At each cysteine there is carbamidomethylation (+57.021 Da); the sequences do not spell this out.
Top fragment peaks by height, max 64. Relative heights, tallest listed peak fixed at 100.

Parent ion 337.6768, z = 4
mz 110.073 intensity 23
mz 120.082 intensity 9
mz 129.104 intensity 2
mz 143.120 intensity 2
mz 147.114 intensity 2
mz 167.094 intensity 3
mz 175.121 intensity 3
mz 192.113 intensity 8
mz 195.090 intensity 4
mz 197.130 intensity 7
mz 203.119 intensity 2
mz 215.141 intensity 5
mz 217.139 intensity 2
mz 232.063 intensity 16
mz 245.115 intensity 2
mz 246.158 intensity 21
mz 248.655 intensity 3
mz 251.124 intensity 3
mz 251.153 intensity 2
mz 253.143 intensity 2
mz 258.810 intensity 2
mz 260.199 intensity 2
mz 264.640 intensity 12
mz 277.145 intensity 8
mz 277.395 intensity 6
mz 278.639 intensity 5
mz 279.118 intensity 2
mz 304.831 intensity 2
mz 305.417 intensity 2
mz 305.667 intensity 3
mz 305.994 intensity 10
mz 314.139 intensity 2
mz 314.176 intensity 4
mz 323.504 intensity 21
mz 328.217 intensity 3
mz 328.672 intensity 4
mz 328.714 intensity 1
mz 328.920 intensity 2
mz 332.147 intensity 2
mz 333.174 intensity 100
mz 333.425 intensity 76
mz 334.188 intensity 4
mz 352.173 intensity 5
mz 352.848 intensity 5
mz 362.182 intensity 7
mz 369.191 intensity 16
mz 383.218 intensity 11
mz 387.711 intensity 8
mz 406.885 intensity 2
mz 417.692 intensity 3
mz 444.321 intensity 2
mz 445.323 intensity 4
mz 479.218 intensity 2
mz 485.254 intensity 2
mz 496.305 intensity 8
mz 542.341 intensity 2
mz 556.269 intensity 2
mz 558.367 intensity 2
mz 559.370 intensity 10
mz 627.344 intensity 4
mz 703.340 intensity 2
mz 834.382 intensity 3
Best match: ELHGHFMLHAR, confident
Modifications: none | Formula: C60H90N20O14S | Calculated monoisotopic mass: 1346.6666 Da | Precursor error: +8.5 ppm | Explained intensity: 78% | Backbone bonds with an ion: 9 of 10 | Taxon: Homo sapiens | Order taken from the database: G4-H5
Ions assigned:
mz 110.073 intensity 23 imm H
mz 120.082 intensity 9 imm F
mz 129.104 intensity 2 ?
mz 143.120 intensity 2 ?
mz 147.114 intensity 2 ?
mz 167.094 intensity 3 internal HG-CO
mz 175.121 intensity 3 y1
mz 192.113 intensity 8 y3++
mz 195.090 intensity 4 internal HG
mz 197.130 intensity 7 ?
mz 203.119 intensity 2 ?
mz 215.141 intensity 5 a2
mz 217.139 intensity 2 ?
mz 232.063 intensity 16 ?
mz 245.115 intensity 2 ?
mz 246.158 intensity 21 y2
mz 248.655 intensity 3 y4++
mz 251.124 intensity 3 internal FM-CO
mz 251.153 intensity 2 internal LH
mz 253.143 intensity 2 ?
mz 258.810 intensity 2 y6+++
mz 260.199 intensity 2 ?
mz 264.640 intensity 12 ?
mz 277.145 intensity 8 y9++++
mz 277.395 intensity 6 y9++++ isotope
mz 278.639 intensity 5 b5-H2O++
mz 279.118 intensity 2 internal FM
mz 304.831 intensity 2 ?
mz 305.417 intensity 2 y10++++
mz 305.667 intensity 3 ?
mz 305.994 intensity 10 ?
mz 314.139 intensity 2 ?
mz 314.176 intensity 4 y5++
mz 323.504 intensity 21 y8+++
mz 328.217 intensity 3 ?
mz 328.672 intensity 4 ?
mz 328.714 intensity 1 ?
mz 328.920 intensity 2 ?
mz 332.147 intensity 2 internal HGH
mz 333.174 intensity 100 prec-H2O++++
mz 333.425 intensity 76 prec-H2O++++ isotope
mz 334.188 intensity 4 ?
mz 352.173 intensity 5 b6-H2O++
mz 352.848 intensity 5 ?
mz 362.182 intensity 7 b3-H2O
mz 369.191 intensity 16 y9+++
mz 383.218 intensity 11 y3
mz 387.711 intensity 8 y6++
mz 406.885 intensity 2 y10+++
mz 417.692 intensity 3 b7-H2O++
mz 444.321 intensity 2 ?
mz 445.323 intensity 4 ?
mz 479.218 intensity 2 internal HGHF
mz 485.254 intensity 2 ?
mz 496.305 intensity 8 y4
mz 542.341 intensity 2 ?
mz 556.269 intensity 2 b5-H2O
mz 558.367 intensity 2 ?
mz 559.370 intensity 10 ?
mz 627.344 intensity 4 y5
mz 703.340 intensity 2 b6-H2O
mz 834.382 intensity 3 b7-H2O

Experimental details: Species of origin: Homo sapiens. Fragmentation technique: HCD.